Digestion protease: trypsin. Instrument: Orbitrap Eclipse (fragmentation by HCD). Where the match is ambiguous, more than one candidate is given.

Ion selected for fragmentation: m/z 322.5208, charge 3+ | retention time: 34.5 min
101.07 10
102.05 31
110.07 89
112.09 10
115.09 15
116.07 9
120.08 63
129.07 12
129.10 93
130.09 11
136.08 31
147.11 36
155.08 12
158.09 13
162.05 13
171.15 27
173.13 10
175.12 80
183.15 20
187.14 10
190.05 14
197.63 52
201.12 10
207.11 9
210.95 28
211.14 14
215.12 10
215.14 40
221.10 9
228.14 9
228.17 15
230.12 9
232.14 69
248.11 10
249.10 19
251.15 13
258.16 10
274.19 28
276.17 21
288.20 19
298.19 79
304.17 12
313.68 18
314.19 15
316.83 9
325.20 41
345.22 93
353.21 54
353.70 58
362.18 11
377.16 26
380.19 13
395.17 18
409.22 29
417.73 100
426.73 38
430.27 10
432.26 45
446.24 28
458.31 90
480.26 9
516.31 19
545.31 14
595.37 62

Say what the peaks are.
mz,ion
101.07,immonium Q
102.05,immonium E
110.07,immonium H
112.09,immonium R-NH3
158.09,y1-NH3
175.12,y1
215.12,y2-NH3
215.14,a2
232.14,y2
251.15,int HL
298.19,y5(2+)
345.22,y3
353.70,y6-NH3(2+)
377.16,int EQH-H2O
395.17,int EQH
417.73,y7-H2O(2+)
426.73,y7(2+)
458.31,y4
595.37,y5

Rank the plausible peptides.
LEQHLIGR
Est. probability: 99%

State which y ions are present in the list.
y1, y2, y3, y4, y5 and y7.

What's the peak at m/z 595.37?
The identity of the m/z 595.37 peak is y5: the last 5 residues (HLIGR), charge 1+.

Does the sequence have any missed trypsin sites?
The peptide contains none.

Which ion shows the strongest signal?
m/z 417.73 is identified as y7-H2O(2+), representing the last 7 residues (EQHLIGR), charge 2+ after loss of water.